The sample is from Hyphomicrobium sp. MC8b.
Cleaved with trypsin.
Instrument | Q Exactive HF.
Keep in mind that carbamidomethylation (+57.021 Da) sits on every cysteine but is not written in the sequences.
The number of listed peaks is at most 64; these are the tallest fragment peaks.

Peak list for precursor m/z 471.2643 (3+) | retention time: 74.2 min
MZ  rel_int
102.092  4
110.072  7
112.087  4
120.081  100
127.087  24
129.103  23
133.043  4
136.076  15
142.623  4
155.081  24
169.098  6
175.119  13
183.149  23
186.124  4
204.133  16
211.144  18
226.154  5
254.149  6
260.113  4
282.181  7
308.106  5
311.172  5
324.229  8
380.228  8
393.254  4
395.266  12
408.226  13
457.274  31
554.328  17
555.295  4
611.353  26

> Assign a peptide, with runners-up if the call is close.
APILCFVGPPGVGK (0.99)

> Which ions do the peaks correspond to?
{"120.081": "imm F", "457.274": "y5", "611.353": "y7", "127.087": "internal GP-CO", "155.081": "internal GP", "183.149": "internal PI-CO", "129.103": "y1-H2O", "211.144": "internal PI", "554.328": "y6", "204.133": "y2", "408.226": "internal PPGVG", "395.266": "b4", "324.229": "internal PIL", "282.181": "b3", "169.098": "b2", "254.149": "internal VGP", "311.172": "internal PGVG", "308.106": "internal CF", "133.043": "imm C(cam)", "186.124": "y2-H2O", "555.295": "b5"}

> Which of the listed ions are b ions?
b2, b3, b4 and b5.

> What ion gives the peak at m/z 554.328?
What appears at m/z 554.328 is y6, namely the last 6 residues (PPGVGK), charge 1+.

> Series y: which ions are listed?
y2, y5, y6 and y7.

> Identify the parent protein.
Lon protease (lon, N0B9R5, Hyphomicrobium denitrificans), residues 370 to 383.